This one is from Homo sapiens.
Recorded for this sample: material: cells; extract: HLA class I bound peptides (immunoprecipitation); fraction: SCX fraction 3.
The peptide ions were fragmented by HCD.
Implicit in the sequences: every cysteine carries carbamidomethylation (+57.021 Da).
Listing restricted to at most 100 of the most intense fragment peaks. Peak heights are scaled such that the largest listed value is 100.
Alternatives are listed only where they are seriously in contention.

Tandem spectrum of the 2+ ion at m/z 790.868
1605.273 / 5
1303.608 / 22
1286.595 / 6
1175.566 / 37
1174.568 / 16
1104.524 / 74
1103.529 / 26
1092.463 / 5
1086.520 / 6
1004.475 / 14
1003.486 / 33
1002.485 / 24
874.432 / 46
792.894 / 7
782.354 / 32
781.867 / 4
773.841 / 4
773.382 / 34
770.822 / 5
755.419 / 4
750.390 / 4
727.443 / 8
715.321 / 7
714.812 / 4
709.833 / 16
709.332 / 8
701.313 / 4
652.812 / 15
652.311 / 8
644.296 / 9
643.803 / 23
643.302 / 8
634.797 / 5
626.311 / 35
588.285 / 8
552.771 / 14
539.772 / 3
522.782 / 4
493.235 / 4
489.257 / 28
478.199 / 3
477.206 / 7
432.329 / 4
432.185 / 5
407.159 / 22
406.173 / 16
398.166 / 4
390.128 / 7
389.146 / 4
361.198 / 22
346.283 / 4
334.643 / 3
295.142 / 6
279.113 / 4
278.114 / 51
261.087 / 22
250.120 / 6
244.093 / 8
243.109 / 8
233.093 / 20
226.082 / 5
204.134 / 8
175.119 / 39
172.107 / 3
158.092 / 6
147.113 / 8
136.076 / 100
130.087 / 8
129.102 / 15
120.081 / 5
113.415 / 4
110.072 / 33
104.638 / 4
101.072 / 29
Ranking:
1. YNQATQ(+0.98)TFHQWR | 95%
Molecular formula: C71H97N21O21
Cleavages seen: 11 of 11
Protein: Protein enabled homolog (ENAH, Q8N8S7)
Organism: Homo sapiens
Order taken from the database: none
Explained peaks:
  175.119 y1
  361.198 y2
  489.257 y3
  626.311 y4
  773.382 y5
  874.432 y6
  1003.486 y7
  1104.524 y8
  552.771 y8^2
  1175.566 y9
  588.285 y9^2
  1303.608 y10
  652.311 y10^2
  709.332 y11^2
  278.114 b2
  406.173 b3
  477.206 b4
  1092.463 b9
  158.092 y1-17
  493.235 y7-18^2
  1086.520 y8-18
  1286.595 y10-17
  643.302 y10-18^2
  643.803 y10-17^2
  261.087 b2-17
  389.146 b3-17
  250.120 a2
  781.867 precursor-18^2
  782.354 precursor-17^2
  243.109 int. NQ
  101.072 imm. Q
  110.072 imm. H
  120.081 imm. F
  136.076 imm. Y